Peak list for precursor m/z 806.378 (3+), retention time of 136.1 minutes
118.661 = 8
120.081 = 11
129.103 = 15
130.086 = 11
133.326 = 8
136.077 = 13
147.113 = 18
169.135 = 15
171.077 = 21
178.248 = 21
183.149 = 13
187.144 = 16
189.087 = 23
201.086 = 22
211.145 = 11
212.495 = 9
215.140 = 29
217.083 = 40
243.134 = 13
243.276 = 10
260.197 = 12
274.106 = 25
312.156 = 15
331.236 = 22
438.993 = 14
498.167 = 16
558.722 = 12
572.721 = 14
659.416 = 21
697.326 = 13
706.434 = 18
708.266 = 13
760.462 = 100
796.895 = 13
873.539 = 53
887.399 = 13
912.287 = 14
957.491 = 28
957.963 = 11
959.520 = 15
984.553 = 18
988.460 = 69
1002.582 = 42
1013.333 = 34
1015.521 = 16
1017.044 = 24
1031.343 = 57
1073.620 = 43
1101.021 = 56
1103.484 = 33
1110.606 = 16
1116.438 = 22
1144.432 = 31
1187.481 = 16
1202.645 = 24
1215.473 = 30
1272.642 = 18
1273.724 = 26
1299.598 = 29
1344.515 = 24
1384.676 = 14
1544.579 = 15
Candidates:
1. TDGDDSETSTIAEAEITNTIALK, carrying a sodium ion in place of a proton (+21.982 Da) at an undetermined site [90%]
Taxon: Caenorhabditis elegans
Assignments:
147.113,y1+
260.197,y2+
331.236,y3+
659.416,y6+
760.462,y7+
873.539,y8+
1002.582,y9+
1073.620,y10+
1202.645,y11+
1273.724,y12+
957.491,y18++
1101.021,y21++
217.083,b2+
274.106,b3+
1031.343,b10+
1144.432,b11+
1215.473,b12+
1344.515,b13+
1544.579,b15+
129.103,y1-H2O+
130.086,y1-NH3+
984.553,y9-H2O+
912.287,b9-H2O+
1013.333,b10-H2O+
189.087,a2+
1116.438,a11+
187.144,internal TI-CO
201.086,internal AE
215.140,internal TI
243.134,internal EI

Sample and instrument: Sample origin: Caenorhabditis elegans. Recorded for this sample: material: whole body; genotype: wild type; treatment: Pseudomonas lurida MYb11; time: 12 h post L4 (young adult); medium: peptone-free medium plates. Digested with trypsin. The fragmentation method was HCD, and the measurements were made on Orbitrap Fusion Lumos.